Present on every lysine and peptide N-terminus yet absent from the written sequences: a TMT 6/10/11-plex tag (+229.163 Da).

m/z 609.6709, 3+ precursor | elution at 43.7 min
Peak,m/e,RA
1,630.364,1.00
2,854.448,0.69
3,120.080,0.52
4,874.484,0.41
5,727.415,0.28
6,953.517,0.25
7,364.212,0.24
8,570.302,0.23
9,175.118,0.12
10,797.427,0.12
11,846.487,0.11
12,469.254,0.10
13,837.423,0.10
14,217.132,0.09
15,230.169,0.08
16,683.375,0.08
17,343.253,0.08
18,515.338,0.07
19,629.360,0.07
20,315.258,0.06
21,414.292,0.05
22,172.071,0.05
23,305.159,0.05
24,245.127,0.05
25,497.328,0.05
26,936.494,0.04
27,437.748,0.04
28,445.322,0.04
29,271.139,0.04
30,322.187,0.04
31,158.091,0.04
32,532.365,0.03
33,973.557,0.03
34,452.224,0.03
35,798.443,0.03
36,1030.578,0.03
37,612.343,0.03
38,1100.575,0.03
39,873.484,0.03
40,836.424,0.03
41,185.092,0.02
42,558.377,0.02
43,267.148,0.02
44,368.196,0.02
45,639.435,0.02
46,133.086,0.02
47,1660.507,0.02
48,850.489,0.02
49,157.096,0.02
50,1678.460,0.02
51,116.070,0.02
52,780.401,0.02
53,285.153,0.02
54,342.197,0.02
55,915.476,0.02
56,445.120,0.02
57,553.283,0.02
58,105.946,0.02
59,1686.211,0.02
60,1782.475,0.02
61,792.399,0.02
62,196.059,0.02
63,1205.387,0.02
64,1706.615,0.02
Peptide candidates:
#1 IATDPFVGNLTFFR	fairly high, 90%
Modified residues: only the fixed ones
Chemical formula: C84[13C]4H132N19[15N]O22
Calculated mass: 1825.9930 Da
Mass error: -1.1 ppm
Neutral mass: 1825.991 Da
Order taken from the database: none
Ions assigned:
mz,ion
120.080,Imm-F
157.096,internal VG
158.091,y(1)-NH3
172.071,internal GN
175.118,y(1)
217.132,internal PF-CO
230.169,intact tag
245.127,internal PF
271.139,internal VGN
285.153,internal GNL
305.159,y(2)-NH3
315.258,a(1)
322.187,y(2)
342.197,y(5)²⁺
343.253,b(1)
414.292,b(2)
452.224,y(3)-NH3
469.254,y(3)
497.328,b(3)-H2O
515.338,b(3)
570.302,y(4)
630.364,b(4)
727.415,b(5)
780.401,y(6)-NH3
797.427,y(6)
837.423,y(7)-NH3
846.487,a(6)
854.448,y(7)
874.484,b(6)
936.494,y(8)-NH3
953.517,y(8)
973.557,b(7)
1030.578,b(8)
1100.575,y(9)

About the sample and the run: The peptides result from digestion with trypsin. The experiment used HCD for fragmentation.